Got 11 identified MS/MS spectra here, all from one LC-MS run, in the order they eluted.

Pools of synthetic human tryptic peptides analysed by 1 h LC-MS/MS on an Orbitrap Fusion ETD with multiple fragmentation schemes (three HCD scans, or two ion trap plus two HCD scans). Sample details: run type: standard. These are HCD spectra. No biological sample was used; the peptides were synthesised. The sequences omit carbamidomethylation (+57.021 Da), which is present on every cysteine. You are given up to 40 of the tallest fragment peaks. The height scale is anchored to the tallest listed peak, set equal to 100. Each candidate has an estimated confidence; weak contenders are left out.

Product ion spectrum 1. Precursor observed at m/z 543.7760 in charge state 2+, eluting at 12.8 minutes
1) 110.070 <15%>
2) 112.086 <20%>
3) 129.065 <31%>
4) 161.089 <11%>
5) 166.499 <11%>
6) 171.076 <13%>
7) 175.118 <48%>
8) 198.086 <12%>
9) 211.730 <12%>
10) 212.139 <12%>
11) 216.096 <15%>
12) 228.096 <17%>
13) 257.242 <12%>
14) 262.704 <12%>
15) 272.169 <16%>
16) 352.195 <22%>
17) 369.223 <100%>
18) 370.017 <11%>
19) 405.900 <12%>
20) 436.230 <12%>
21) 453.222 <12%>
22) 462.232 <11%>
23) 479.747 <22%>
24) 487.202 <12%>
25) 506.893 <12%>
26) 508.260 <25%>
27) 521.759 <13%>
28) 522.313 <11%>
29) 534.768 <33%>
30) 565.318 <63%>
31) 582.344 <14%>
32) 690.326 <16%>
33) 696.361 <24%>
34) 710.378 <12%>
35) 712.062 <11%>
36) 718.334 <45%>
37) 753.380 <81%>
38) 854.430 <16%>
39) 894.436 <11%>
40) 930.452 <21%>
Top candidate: AGSTGMGRPPR - 99%
Calculated mass: 1085.5400 Da
Share of listed intensity explained: 68%
Fragment matches:
- imm. R-NH3, 112.086
- b2, 129.065
- y1, 175.118
- b3-H2O, 198.086
- b3, 216.096
- y2, 272.169
- y3-NH3, 352.195
- y3, 369.223
- y8^2, 436.230
- y9^2, 479.747
- y10^2, 508.260
- precursor-H2O^2, 534.768
- y5-NH3, 565.318
- y5, 582.344
- y6-NH3, 696.361
- b8, 718.334
- y7-NH3, 753.380
- y8-NH3, 854.430

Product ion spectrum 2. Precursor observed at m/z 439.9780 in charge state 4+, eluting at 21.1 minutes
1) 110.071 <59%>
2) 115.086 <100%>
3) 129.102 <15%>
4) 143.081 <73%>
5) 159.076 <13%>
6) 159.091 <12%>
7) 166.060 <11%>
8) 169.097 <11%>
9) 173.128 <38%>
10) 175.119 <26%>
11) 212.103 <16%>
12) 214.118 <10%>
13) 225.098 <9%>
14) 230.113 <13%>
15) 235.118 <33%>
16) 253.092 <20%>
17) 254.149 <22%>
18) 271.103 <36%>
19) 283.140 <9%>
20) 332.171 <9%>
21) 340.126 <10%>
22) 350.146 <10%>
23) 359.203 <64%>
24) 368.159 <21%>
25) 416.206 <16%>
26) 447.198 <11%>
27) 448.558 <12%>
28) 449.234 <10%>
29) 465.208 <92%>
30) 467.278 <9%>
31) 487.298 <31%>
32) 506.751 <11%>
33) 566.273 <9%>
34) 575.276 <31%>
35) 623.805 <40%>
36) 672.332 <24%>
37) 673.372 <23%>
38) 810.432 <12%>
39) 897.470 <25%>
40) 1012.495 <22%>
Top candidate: AAASLPPHDSHWKPSR - 99%
Calculated mass: 1755.8805 Da
Share of listed intensity explained: 75%
Fragment matches:
- imm. H, 110.071
- a2, 115.086
- b2, 143.081
- internal-AS, 159.076
- imm. W, 159.091
- y1, 175.119
- internal-AAS-H2O, 212.103
- b3, 214.118
- internal-SH, 225.098
- internal-AAS, 230.113
- internal-PH, 235.118
- internal-HD, 253.092
- b4-H2O, 283.140
- internal-PPH, 332.171
- internal-HDS, 340.126
- internal-PHD, 350.146
- y3, 359.203
- y10^3, 416.206
- internal-PPHD, 447.198
- y11^3, 448.558
- y7^2, 449.234
- y4, 487.298
- y8^2, 506.751
- y9-H2O^2, 566.273
- y9^2, 575.276
- y10^2, 623.805
- y11^2, 672.332
- y5, 673.372
- y6, 810.432
- y7, 897.470
- y8, 1012.495

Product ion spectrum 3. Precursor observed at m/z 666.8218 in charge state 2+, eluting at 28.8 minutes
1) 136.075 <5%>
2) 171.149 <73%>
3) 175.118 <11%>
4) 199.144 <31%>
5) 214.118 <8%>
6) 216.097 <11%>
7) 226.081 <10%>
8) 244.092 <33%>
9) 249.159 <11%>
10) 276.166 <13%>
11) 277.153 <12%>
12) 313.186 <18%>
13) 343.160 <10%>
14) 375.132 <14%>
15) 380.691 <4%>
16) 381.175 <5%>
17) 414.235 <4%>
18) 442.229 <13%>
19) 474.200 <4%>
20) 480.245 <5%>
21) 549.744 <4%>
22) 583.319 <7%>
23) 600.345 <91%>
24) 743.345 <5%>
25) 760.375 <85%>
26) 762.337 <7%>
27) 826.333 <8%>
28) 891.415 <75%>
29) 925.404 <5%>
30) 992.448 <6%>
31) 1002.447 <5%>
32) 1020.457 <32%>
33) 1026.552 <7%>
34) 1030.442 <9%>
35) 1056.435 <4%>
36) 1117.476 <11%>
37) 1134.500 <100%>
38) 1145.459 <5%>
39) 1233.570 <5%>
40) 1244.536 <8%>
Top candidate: VVNEMCPNITR - 99%
Calculated mass: 1331.6326 Da
Share of listed intensity explained: 87%
Fragment matches:
- a2, 171.149
- y1, 175.118
- b2, 199.144
- internal-VN, 214.118
- internal-NE-CO, 216.097
- internal-NE-H2O, 226.081
- internal-NE, 244.092
- y2, 276.166
- b3, 313.186
- internal-VNE, 343.160
- internal-NEM, 375.132
- y6^2, 380.691
- a4, 414.235
- b4, 442.229
- internal-VNEM, 474.200
- y5-NH3, 583.319
- y5, 600.345
- y6-NH3, 743.345
- y6, 760.375
- y7, 891.415
- y8-H2O, 1002.447
- y8, 1020.457
- y9-NH3, 1117.476
- y9, 1134.500
- y10, 1233.570

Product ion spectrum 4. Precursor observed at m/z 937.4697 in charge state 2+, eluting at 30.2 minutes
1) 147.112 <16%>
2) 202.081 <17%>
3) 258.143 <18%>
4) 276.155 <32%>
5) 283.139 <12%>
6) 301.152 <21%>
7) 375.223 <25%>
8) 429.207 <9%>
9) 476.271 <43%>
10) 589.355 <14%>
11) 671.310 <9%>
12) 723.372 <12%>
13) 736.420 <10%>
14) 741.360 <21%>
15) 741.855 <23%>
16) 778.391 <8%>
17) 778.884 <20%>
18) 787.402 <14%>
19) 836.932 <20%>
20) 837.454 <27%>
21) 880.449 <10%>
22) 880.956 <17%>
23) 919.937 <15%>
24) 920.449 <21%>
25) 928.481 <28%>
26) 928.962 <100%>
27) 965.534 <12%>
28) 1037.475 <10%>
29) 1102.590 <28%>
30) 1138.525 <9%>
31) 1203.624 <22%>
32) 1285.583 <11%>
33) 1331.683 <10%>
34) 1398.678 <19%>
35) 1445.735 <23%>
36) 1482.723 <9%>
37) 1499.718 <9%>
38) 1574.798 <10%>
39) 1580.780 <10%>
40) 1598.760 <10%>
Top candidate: NSVQNQTHQTFLTVEK - 99%
Calculated mass: 1872.9330 Da
Share of listed intensity explained: 88%
Fragment matches:
- y1, 147.112
- b2, 202.081
- y2-H2O, 258.143
- y2, 276.155
- b3-H2O, 283.139
- b3, 301.152
- y3, 375.223
- b4, 429.207
- y4, 476.271
- y5, 589.355
- b6, 671.310
- y12^2, 723.372
- y6, 736.420
- b13-H2O^2, 741.360
- b13-NH3^2, 741.855
- y13-H2O^2, 778.391
- y13-NH3^2, 778.884
- y13^2, 787.402
- y14^2, 836.932
- y15^2, 880.449
- y15^2 13C, 880.956
- precursor-H2O^2, 928.481
- precursor-NH3^2, 928.962
- y8, 965.534
- b9, 1037.475
- y9, 1102.590
- b10, 1138.525
- y10, 1203.624
- b11, 1285.583
- y11, 1331.683
- b12, 1398.678
- y12, 1445.735
- b13, 1499.718
- b14-H2O, 1580.780

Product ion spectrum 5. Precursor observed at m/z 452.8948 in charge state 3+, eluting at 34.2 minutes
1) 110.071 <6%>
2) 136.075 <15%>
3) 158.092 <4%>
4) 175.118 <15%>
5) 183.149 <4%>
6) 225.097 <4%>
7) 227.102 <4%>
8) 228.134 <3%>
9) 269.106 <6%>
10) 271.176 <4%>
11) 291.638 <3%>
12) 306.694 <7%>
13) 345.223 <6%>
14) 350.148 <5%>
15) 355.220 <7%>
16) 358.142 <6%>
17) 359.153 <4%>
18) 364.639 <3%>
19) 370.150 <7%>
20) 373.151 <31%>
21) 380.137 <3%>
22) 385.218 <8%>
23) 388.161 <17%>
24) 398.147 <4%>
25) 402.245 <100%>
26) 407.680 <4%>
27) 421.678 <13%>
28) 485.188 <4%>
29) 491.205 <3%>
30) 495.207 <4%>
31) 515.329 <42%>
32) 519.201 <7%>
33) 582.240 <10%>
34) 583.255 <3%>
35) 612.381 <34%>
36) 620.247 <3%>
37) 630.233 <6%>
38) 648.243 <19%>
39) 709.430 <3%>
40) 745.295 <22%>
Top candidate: YSHMEPPLGGLR - 99%
Calculated mass: 1355.6656 Da
Share of listed intensity explained: 90%
Fragment matches:
- imm. H, 110.071
- imm. Y, 136.075
- y1-NH3, 158.092
- y1, 175.118
- internal-SH, 225.097
- internal-EP, 227.102
- internal-LGG, 228.134
- internal-HM, 269.106
- y2-NH3, 271.176
- y6^2, 306.694
- y3, 345.223
- y7^2, 355.220
- internal-MEP, 358.142
- b3-H2O, 370.150
- b6^2, 373.151
- internal-HME-H2O, 380.137
- y4-NH3, 385.218
- b3, 388.161
- internal-HME, 398.147
- y4, 402.245
- b7^2, 421.678
- a4, 491.205
- y5, 515.329
- b4, 519.201
- y6, 612.381
- a5, 620.247
- b5-H2O, 630.233
- b5, 648.243
- y7, 709.430
- b6, 745.295

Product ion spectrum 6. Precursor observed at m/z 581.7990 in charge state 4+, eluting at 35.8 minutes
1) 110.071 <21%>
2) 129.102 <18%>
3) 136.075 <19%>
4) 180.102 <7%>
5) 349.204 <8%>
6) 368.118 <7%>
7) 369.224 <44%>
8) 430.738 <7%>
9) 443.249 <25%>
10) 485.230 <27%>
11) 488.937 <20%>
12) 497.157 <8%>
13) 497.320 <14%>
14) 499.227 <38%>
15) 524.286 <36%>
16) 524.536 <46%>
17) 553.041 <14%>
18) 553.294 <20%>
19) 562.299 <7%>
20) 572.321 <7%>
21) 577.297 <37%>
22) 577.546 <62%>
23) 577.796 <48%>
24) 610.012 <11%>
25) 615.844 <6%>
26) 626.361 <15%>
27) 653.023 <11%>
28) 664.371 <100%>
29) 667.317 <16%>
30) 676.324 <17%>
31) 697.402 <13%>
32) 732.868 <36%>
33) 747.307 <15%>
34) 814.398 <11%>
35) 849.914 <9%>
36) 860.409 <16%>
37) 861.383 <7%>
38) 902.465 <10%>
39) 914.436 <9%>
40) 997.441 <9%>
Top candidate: DDHELHIHPASVLYAEKPPR - 99%
Calculated mass: 2323.1709 Da
Share of listed intensity explained: 89%
Fragment matches:
- imm. H, 110.071
- imm. Y, 136.075
- y6^2, 349.204
- b3, 368.118
- y3, 369.224
- y7^2, 430.738
- y12^3, 443.249
- y13^3, 488.937
- b4, 497.157
- y4, 497.320
- b8^2, 499.227
- y18^4, 524.286
- y18^4 13C, 524.536
- y19^4, 553.041
- y19^4 13C, 553.294
- y15^3, 572.321
- precursor-H2O^4, 577.297
- precursor-NH3^4, 577.546
- precursor-NH3^4 13C, 577.796
- y16^3, 610.012
- y11^2, 615.844
- y5, 626.361
- y17^3, 653.023
- y12^2, 664.371
- b12-H2O^2, 667.317
- b12^2, 676.324
- y6, 697.402
- b13^2, 732.868
- b6, 747.307
- b14^2, 814.398
- b15^2, 849.914
- b16^2, 914.436
- b8, 997.441

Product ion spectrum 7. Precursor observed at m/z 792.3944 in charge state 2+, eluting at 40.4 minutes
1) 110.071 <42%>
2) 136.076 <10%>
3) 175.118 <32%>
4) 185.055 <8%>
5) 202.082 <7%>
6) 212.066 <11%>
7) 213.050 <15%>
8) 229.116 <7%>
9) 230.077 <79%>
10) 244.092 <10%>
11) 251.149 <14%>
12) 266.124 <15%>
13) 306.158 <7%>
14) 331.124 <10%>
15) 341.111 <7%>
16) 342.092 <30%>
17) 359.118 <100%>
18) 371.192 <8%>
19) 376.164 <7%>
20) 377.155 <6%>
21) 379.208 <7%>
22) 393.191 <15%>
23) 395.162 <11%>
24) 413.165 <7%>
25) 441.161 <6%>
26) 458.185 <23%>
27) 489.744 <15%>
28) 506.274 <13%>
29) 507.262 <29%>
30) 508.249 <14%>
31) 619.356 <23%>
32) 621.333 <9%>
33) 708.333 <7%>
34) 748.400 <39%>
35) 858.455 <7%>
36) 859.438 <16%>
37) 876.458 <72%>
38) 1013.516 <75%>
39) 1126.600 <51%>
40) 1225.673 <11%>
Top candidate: DNEVLHQELLSMR - 99%
Calculated mass: 1582.7773 Da
Share of listed intensity explained: 93%
Fragment matches:
- imm. H, 110.071
- y1, 175.118
- a2, 202.082
- b2-H2O, 212.066
- b2-NH3, 213.050
- internal-EV, 229.116
- b2, 230.077
- internal-NE, 244.092
- internal-LH, 251.149
- internal-HQ, 266.124
- y2, 306.158
- a3, 331.124
- b3-H2O, 341.111
- b3-NH3, 342.092
- b3, 359.118
- internal-QEL, 371.192
- y3-NH3, 376.164
- internal-LHQ, 379.208
- y3, 393.191
- b4-NH3, 441.161
- b4, 458.185
- y4, 506.274
- y8^2, 507.262
- internal-LHQE, 508.249
- y5, 619.356
- b6, 708.333
- y6, 748.400
- y7-H2O, 858.455
- y7-NH3, 859.438
- y7, 876.458
- y8, 1013.516
- y9, 1126.600
- y10, 1225.673

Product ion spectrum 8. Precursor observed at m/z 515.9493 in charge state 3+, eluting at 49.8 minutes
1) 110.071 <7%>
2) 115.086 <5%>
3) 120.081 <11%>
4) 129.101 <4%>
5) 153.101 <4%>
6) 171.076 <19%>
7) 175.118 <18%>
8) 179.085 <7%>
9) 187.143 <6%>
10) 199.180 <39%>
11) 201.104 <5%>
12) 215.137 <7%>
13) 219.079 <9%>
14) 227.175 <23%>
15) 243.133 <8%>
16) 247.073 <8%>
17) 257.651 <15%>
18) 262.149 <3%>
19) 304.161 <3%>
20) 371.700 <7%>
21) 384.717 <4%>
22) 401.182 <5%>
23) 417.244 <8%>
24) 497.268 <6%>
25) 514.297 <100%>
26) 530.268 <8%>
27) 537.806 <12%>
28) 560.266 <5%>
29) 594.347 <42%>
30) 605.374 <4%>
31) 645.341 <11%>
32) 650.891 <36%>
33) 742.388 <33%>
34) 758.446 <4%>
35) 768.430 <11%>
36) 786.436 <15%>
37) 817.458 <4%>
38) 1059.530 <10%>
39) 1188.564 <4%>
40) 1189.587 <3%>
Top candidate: LLIEFTSPMPLER - 99%
Calculated mass: 1544.8273 Da
Share of listed intensity explained: 61%
Fragment matches:
- imm. F, 120.081
- y1, 175.118
- a2, 199.180
- internal-IE-CO, 215.137
- b2, 227.175
- internal-IE, 243.133
- y4^2, 257.651
- y2, 304.161
- y6^2, 371.700
- y3, 417.244
- y4-NH3, 497.268
- y4, 514.297
- y9-H2O^2, 530.268
- y5, 645.341
- y6, 742.388
- b7-H2O, 786.436
- y9-H2O, 1059.530
- y10-H2O, 1188.564

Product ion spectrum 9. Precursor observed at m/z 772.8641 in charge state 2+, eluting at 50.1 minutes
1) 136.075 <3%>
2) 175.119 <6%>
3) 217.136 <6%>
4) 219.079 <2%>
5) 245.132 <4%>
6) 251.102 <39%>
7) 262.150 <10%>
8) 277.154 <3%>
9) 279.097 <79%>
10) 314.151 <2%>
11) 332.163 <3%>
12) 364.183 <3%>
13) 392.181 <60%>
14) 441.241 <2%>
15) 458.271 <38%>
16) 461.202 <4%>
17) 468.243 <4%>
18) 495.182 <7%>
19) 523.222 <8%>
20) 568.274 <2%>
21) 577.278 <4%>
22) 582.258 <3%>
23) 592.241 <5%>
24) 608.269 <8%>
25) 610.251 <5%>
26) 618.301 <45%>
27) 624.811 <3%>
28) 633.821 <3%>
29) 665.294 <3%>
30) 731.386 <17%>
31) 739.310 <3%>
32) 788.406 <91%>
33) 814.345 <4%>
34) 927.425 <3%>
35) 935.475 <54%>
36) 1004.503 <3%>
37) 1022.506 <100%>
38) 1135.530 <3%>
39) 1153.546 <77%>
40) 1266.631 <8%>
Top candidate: DYIMSFGLCPVSR - 99%
Calculated mass: 1543.7163 Da
Share of listed intensity explained: 97%
Fragment matches:
- imm. Y, 136.075
- y1, 175.119
- internal-IM-CO, 217.136
- internal-MS, 219.079
- internal-IM, 245.132
- a2, 251.102
- y2, 262.150
- internal-YI, 277.154
- b2, 279.097
- internal-IMS-H2O, 314.151
- internal-IMS, 332.163
- a3, 364.183
- b3, 392.181
- y4-NH3, 441.241
- y4, 458.271
- y8^2, 468.243
- b4, 523.222
- y10-H2O^2, 568.274
- y10^2, 577.278
- a5, 582.258
- b5-H2O, 592.241
- b5, 610.251
- y5, 618.301
- y11-H2O^2, 624.811
- y11^2, 633.821
- y6, 731.386
- b6-H2O, 739.310
- y7, 788.406
- b7, 814.345
- b8, 927.425
- y8, 935.475
- y9-H2O, 1004.503
- y9, 1022.506
- y10-H2O, 1135.530
- y10, 1153.546
- y11, 1266.631

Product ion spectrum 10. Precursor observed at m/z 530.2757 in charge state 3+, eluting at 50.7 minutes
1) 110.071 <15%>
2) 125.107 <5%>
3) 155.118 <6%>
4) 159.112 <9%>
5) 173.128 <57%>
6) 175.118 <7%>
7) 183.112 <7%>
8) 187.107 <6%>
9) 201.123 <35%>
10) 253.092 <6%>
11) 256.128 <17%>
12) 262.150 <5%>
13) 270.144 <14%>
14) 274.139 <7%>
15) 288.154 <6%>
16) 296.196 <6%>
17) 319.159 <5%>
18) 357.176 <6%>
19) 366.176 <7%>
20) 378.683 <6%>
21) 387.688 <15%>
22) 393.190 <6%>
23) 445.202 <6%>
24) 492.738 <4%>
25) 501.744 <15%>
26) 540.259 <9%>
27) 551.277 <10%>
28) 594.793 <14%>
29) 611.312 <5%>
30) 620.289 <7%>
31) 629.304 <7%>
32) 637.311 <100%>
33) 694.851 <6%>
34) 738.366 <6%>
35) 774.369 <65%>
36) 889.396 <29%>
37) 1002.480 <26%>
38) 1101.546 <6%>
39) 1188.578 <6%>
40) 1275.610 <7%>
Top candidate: LSLSSVLDHPFMSR - 99%
Calculated mass: 1587.8079 Da
Share of listed intensity explained: 96%
Fragment matches:
- imm. H, 110.071
- internal-SV-CO, 159.112
- a2, 173.128
- y1, 175.118
- b2-H2O, 183.112
- internal-SV, 187.107
- b2, 201.123
- internal-DH, 253.092
- internal-SSV-H2O, 256.128
- y2, 262.150
- internal-SLS-H2O, 270.144
- internal-SSV, 274.139
- internal-SLS, 288.154
- b3-H2O, 296.196
- y5^2, 319.159
- internal-LDH, 366.176
- y6-H2O^2, 378.683
- y6^2, 387.688
- y3, 393.190
- y7^2, 445.202
- y8-H2O^2, 492.738
- y8^2, 501.744
- y4, 540.259
- y9^2, 551.277
- y10^2, 594.793
- y5-NH3, 620.289
- y11-H2O^2, 629.304
- y5, 637.311
- y12^2, 694.851
- y13^2, 738.366
- y6, 774.369
- y7, 889.396
- y8, 1002.480
- y9, 1101.546
- y10, 1188.578
- y11, 1275.610

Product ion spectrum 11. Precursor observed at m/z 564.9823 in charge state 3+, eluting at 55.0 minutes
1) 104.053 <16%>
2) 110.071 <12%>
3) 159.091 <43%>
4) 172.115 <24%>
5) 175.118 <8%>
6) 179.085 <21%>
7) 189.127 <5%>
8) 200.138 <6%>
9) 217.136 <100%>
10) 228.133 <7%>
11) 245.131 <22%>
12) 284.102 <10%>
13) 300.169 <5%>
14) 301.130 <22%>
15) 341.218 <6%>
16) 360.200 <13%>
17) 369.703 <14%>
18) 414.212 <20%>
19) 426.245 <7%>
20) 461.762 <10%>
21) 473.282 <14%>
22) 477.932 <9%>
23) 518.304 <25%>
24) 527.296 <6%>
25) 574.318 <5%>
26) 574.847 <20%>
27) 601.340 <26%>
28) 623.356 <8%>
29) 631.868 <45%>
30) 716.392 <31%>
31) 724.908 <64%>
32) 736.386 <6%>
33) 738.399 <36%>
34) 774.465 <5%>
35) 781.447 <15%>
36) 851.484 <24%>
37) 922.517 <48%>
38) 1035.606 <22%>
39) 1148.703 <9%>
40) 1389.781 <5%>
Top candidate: MLWNLLALHQIGQR - 99%
Calculated mass: 1691.9294 Da
Share of listed intensity explained: 88%
Fragment matches:
- imm. M, 104.053
- imm. H, 110.071
- imm. W, 159.091
- y1, 175.118
- internal-NL-CO, 200.138
- a2, 217.136
- internal-NL, 228.133
- b2, 245.131
- internal-LW, 300.169
- internal-WN, 301.130
- internal-NLL, 341.218
- y3, 360.200
- y6^2, 369.703
- internal-LWN, 414.212
- y7^2, 426.245
- y8^2, 461.762
- y4, 473.282
- y9^2, 518.304
- internal-LWNL, 527.296
- y10^2, 574.847
- y5, 601.340
- y11-NH3^2, 623.356
- y11^2, 631.868
- y12-NH3^2, 716.392
- y12^2, 724.908
- y6, 738.399
- y13^2, 781.447
- y7, 851.484
- y8, 922.517
- y9, 1035.606